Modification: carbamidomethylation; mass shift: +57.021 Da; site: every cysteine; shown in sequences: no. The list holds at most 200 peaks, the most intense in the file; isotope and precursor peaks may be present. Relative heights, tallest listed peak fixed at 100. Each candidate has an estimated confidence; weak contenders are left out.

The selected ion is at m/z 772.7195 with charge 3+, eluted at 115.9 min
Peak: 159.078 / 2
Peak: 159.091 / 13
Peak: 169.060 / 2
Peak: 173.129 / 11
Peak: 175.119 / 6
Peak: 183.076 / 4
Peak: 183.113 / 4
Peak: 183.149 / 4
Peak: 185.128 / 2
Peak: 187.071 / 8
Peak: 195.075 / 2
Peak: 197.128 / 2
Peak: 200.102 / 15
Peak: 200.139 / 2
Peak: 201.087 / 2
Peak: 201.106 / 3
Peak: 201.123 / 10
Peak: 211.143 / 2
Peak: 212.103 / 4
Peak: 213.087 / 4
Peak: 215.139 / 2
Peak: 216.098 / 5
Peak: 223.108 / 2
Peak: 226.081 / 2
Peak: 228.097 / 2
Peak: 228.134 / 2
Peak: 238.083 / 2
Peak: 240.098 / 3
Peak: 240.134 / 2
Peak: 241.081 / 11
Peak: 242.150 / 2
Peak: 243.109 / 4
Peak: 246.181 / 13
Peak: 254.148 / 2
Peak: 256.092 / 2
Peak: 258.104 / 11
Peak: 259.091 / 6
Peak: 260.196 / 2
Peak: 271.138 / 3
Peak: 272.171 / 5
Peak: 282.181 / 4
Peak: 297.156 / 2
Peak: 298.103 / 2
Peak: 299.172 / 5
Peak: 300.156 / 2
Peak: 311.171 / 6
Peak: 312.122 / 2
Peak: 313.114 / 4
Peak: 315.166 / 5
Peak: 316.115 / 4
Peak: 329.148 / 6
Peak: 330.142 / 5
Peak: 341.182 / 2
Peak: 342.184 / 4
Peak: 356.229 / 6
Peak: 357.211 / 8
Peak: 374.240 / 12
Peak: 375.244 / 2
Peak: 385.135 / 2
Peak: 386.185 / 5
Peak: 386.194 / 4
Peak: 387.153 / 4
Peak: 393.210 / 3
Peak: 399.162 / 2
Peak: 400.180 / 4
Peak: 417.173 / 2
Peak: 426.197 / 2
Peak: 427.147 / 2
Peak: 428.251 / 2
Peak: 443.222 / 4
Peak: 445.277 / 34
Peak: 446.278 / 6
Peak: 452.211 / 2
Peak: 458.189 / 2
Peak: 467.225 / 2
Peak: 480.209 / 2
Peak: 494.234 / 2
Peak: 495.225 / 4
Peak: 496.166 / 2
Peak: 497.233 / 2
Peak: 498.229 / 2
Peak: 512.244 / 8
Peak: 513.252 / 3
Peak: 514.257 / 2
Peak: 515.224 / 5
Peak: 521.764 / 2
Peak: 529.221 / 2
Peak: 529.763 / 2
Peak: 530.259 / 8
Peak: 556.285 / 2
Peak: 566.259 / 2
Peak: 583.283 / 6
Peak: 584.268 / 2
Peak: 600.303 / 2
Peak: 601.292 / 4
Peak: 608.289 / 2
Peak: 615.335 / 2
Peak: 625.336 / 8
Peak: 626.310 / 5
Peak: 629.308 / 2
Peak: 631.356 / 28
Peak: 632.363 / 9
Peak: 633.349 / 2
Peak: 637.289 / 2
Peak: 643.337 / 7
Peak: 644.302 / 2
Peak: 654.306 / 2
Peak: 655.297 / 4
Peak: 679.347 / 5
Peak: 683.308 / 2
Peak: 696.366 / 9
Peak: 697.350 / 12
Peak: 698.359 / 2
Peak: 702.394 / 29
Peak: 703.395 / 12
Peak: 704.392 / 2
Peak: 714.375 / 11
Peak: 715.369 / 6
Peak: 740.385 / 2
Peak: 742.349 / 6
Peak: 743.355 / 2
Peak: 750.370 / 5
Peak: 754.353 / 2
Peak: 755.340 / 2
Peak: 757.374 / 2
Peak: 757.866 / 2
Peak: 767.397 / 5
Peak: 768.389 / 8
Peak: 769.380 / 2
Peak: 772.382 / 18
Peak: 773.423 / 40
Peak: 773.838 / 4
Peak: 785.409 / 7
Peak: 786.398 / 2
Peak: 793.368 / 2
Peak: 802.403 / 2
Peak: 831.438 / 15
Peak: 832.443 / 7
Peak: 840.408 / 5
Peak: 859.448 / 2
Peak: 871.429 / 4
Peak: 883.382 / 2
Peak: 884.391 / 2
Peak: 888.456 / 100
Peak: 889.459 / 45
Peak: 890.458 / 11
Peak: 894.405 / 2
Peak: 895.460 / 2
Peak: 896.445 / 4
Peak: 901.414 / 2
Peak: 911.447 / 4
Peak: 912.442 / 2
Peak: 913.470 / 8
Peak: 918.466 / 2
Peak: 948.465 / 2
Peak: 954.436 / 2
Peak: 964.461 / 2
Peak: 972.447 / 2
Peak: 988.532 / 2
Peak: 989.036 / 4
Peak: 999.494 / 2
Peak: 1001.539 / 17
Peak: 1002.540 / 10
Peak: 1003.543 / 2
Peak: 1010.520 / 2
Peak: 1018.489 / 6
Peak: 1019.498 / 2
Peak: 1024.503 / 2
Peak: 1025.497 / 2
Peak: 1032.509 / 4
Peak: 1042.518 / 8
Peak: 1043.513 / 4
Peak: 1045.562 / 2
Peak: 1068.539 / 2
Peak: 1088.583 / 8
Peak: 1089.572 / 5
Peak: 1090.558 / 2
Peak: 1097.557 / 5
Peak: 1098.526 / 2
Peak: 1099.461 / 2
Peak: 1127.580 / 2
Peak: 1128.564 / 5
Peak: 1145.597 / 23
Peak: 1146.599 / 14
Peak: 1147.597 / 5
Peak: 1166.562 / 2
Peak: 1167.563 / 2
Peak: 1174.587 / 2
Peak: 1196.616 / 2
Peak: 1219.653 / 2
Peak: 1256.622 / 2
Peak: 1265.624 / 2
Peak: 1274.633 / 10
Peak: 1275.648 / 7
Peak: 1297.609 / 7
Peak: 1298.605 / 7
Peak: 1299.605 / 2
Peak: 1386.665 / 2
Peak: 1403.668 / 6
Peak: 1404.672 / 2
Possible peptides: {"LSQNSLAAQEEGSLGEAWAQVK": "99%"}
Mods: none
Calculated mass: 2315.1394 Da
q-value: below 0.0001
Taxon: Mus musculus
Residues whose order the peaks leave open: L1-S2, Q3-N4, V21-K22
Peaks accounted for: 246.181 is y2; 374.240 is y3; 445.277 is y4; 631.356 is y5; 702.394 is y6; 831.438 is y7; 888.456 is y8; 1001.539 is y9; 1088.583 is y10; 1145.597 is y11; 1274.633 is y12; 1403.668 is y13; 201.123 is b2; 443.222 is b4; 530.259 is b5; 643.337 is b6; 714.375 is b7; 785.409 is b8; 913.470 is b9; 1042.518 is b10; 356.229 is y3-H2O; 357.211 is y3-NH3; 428.251 is y4-NH3; 871.429 is y8-NH3; 1127.580 is y11-H2O; 1128.564 is y11-NH3; 1256.622 is y12-H2O; 629.308 is y12-NH3++; 1386.665 is y13-NH3; 757.374 is y14-H2O++; 757.866 is y14-NH3++; 793.368 is y15-NH3++; 183.113 is b2-H2O; 311.171 is b3-H2O; 426.197 is b4-NH3; 512.244 is b5-H2O; 625.336 is b6-H2O; 626.310 is b6-NH3; 696.366 is b7-H2O; 697.350 is b7-NH3; 767.397 is b8-H2O; 768.389 is b8-NH3; 895.460 is b9-H2O; 896.445 is b9-NH3; 1024.503 is b10-H2O; 1025.497 is b10-NH3; 1297.609 is b13-H2O; 1298.605 is b13-NH3; 173.129 is a2; 159.078 is int(EG-CO); 169.060 is int(EG-H2O); 183.076 is int(EA-H2O); 185.128 is int(LA); 187.071 is int(EG); 200.102 is int(AQ); 200.139 is int(QV-CO); 201.087 is int(EA); 216.098 is int(SQ); 228.134 is int(QV); 241.081 is int(EE-H2O); 243.109 is int(QN); 259.091 is int(EE); 271.138 is int(AAQ); 297.156 is int(NSL-H2O); 298.103 is int(EEG-H2O); 299.172 is int(AQV); 300.156 is int(LGE); 315.166 is int(NSL); 316.115 is int(EEG); 329.148 is int(AQE); 330.142 is int(SQN); 386.185 is int(WAQ); 387.153 is int(QEE); 400.180 is int(AAQE); 417.173 is int(SQNS); 458.189 is int(AQEE); 159.091 is imm. W; 201.106 is int(AQ) M+1; 375.244 is y3 M+1; 446.278 is y4 M+1; 513.252 is b5-H2O M+1; 514.257 is b5-H2O M+2; 632.363 is y5 M+1; 698.359 is b7-NH3 M+1; 703.395 is y6 M+1; 704.392 is y6 M+2; 832.443 is y7 M+1; 889.459 is y8 M+1; 890.458 is y8 M+2; 1002.540 is y9 M+1; 1003.543 is y9 M+2; 1043.513 is b10 M+1; 1146.599 is y11 M+1; 1147.597 is y11 M+2; 1299.605 is b13-NH3 M+1; 1404.672 is y13 M+1

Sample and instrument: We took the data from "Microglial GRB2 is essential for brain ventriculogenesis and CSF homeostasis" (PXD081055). Species sampled: Mus musculus. Recorded for this sample: material: whole brain; genotype: wild type (Grb2 fl/fl control). The digesting enzyme was trypsin. For these measurements the instrument was Q Exactive Plus and fragmentation was done by HCD.